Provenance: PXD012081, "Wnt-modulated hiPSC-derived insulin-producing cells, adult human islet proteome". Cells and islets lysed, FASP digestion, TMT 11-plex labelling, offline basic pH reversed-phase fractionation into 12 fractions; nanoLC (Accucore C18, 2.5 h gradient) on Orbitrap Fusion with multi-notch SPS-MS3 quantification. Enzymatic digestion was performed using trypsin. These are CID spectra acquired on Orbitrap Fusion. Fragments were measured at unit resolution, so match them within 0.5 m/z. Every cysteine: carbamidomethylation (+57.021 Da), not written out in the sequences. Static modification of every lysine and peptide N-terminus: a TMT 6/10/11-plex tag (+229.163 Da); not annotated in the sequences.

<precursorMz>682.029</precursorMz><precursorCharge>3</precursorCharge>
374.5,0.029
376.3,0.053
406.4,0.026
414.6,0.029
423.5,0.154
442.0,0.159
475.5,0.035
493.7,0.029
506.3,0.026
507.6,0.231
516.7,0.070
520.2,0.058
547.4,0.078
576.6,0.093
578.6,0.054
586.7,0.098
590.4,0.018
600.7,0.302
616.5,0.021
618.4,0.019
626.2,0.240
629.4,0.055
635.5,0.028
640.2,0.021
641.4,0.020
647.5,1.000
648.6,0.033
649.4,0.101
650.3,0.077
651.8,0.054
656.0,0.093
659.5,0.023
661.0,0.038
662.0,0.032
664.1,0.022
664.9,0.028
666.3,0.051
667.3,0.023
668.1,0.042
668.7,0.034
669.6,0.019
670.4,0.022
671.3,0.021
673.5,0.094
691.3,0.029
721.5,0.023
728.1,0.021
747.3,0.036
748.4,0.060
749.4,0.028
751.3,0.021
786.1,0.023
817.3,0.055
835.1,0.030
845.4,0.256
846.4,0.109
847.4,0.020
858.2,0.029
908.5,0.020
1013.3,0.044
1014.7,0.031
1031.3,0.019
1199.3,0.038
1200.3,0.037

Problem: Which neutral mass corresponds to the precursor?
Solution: That works out to 2043.065 Da: (m/z − 1.00728) × 3.

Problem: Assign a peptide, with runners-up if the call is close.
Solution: AGHTSGAAMWPGTDVK
Posterior probability: 0.99

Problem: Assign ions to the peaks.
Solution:
ion	m/z
y1 +K	376.3
y4 +TDV	691.3
y5 +G	748.4
y6 +P	845.4
y6++	423.5
b8++	442.0
b9++ +M	507.6
b10++ +W	600.7
y5 isotope	749.4
y6 isotope	846.4

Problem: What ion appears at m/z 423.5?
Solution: At m/z 423.5: y6++, corresponding to the last 6 residues (PGTDVK), charge 2+.